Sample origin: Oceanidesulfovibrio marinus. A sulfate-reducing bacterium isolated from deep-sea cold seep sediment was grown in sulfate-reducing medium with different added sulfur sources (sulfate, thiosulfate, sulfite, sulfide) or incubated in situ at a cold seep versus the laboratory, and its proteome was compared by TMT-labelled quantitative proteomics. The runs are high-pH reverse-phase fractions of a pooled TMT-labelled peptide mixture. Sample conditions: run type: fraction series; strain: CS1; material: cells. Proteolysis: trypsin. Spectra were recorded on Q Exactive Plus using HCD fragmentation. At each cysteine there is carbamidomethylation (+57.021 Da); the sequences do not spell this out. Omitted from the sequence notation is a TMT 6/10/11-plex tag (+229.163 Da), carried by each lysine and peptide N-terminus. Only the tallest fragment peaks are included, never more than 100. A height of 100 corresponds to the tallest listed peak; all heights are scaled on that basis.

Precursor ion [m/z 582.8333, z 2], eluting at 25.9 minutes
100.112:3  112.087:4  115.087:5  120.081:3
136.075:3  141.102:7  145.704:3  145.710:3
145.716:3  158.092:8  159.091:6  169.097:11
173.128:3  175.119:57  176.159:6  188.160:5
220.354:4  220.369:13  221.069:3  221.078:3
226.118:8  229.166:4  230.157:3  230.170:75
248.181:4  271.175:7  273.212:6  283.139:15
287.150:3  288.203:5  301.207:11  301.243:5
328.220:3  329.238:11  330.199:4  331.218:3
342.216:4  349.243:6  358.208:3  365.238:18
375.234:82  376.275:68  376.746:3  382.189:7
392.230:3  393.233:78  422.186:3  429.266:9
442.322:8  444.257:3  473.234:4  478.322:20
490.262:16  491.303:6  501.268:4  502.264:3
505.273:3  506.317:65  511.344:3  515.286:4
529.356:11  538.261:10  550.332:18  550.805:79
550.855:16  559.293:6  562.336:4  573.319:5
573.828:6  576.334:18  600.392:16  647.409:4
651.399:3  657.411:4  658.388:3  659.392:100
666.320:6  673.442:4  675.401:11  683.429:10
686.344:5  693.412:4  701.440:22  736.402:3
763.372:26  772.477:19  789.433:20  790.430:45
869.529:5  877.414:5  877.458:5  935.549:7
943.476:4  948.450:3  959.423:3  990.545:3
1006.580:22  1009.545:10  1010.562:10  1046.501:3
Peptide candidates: {"AQFVDSLR": 0.99}
Elemental formula: C49[13C]4H86N13[15N]O15
Cleavages seen: 7 of 7
Source protein: HU family DNA-binding protein (DQK91_13840, A0A6P1ZEN4)
Protein's organism: Oceanidesulfovibrio marinus
Stretches of unproven order: none
Fragment matches: 375.234: y3, 230.170: whole tag, 175.119: y1, 790.430: b5, 576.334: b3, 490.262: y4, 301.207: b1, 675.401: b4, 429.266: b2, 158.092: y1-NH3, 271.175: y2-NH3, 573.828: p-H2O++, 273.212: a1, 877.458: b6, 288.203: y2, 112.087: Imm-R-NH3, 473.234: y4-NH3, 647.409: a4, 990.545: b7, 120.081: Imm-F, 736.402: y6, 358.208: y3-NH3
Probable second peptide in the scan: VISATPANPQYAER (3+), giving 442.322: b2, 529.356: b3, 538.261: y4, 600.392: b4, 666.320: y5, 701.440: b5, 763.372: y6, 869.529: b7, 877.414: y7, 948.450: y8